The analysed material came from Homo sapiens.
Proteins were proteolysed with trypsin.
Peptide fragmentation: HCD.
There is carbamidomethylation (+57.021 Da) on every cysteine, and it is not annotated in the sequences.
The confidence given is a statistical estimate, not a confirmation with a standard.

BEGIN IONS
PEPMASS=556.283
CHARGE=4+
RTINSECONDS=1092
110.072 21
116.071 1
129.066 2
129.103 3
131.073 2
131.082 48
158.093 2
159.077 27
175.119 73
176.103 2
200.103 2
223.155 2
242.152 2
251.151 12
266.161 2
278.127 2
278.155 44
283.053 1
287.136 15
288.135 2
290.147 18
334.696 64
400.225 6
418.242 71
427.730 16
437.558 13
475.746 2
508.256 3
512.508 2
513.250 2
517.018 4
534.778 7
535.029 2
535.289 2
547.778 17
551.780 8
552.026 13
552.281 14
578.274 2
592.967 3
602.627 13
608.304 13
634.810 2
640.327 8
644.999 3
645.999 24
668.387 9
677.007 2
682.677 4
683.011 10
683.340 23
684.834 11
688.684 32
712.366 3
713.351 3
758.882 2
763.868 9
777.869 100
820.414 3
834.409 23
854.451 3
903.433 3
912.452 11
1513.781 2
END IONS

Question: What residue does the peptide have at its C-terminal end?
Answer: R, that is, arginine.

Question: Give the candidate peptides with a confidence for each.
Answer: SAQLSGRPDRGNEGEIHKDR
How sure: 99%

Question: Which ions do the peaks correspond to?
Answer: imm H at 110.07, a2+ at 131.08, y1-NH3+ at 158.09, b2+ at 159.08, y1+ at 175.12, AQ internal at 200.10, IH-CO internal at 223.16, QL internal at 242.15, IH internal at 251.15, HK internal at 266.16, y4++ at 278.16, b3+ at 287.14, y2+ at 290.15, y5++ at 334.70, b4+ at 400.23, y3+ at 418.24, y7++ at 427.73, y11+++ at 437.56, y13+++ at 508.26, b10++ at 534.78, precursor-H2O++++ at 551.78, precursor-NH3++++ at 552.03, precursor-NH3++++ isotope at 552.28, y16+++ at 608.30, b18+++ at 645.00, y17+++ at 646.00, y5+ at 668.39, b19+++ at 683.34, b13++ at 684.83, y18+++ at 688.68, y19+++ at 712.37, b14++ at 713.35, b15++ at 777.87, b16++ at 834.41, y7+ at 854.45, y16-NH3++ at 903.43, b9+ at 912.45

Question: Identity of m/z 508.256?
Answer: m/z 508.256 is labelled y13+++, which refers to the last 13 residues (PDRGNEGEIHKDR), charge 3+.

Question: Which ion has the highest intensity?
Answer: It is b15++ at m/z 777.869: the first 15 residues (SAQLSGRPDRGNEGE), charge 2+.